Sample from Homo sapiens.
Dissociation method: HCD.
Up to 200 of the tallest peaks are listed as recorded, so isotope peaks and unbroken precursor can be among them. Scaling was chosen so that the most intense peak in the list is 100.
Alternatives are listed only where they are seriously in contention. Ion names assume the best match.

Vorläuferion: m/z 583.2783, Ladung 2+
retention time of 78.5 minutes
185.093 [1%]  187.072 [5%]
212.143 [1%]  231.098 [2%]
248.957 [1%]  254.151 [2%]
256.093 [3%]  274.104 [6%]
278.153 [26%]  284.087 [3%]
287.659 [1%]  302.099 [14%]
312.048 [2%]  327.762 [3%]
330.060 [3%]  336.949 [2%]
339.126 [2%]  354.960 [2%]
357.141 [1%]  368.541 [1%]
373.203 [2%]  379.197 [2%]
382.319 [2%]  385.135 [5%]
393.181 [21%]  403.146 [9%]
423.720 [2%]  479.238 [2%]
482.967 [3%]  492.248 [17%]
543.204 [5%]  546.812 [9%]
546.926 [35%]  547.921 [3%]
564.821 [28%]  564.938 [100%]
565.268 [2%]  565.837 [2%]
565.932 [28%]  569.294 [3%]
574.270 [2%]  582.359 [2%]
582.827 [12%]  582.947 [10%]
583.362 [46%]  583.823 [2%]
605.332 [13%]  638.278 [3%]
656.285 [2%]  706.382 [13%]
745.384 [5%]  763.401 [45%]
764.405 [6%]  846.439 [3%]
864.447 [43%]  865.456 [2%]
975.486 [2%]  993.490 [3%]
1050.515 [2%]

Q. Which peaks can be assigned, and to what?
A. y2 +MK at 278.153 | y3 +D at 393.181 | y4 +V at 492.248 | y5 +L at 605.332 | y6 +T at 706.382 | y7 +G at 763.401 | y8 +T at 864.447 | y9 +E at 993.490 | y10 +G at 1050.515 | b3 +N[Deamidated]GE at 302.099 | b4 +T at 403.146 | y7-H2O at 745.384 | y7-H2O++ at 373.203 | y8-H2O at 846.439 | y8-H2O++ at 423.720 | y9-H2O at 975.486 | b3-H2O at 284.087 | b4-H2O at 385.135 | b6-H2O at 543.204 | b7-H2O at 656.285 | a3 at 274.104 | p-H2O++ at 574.270 | internal GE at 187.072 | internal ET at 231.098 | y7 13C at 764.405 | y8 13C at 865.456

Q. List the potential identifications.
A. N[Deamidated]GETGTLVDMK, 99%

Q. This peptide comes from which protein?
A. T-complex protein 1 subunit gamma (CCT3, P49368), residues 481 to 491.

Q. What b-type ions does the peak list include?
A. b3 and b4.

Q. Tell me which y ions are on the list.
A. y2, y3, y4, y5, y6, y7, y8, y9 and y10.

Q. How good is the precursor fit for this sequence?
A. m/z calculated: 583.2739. Resulting error: +7.5 ppm.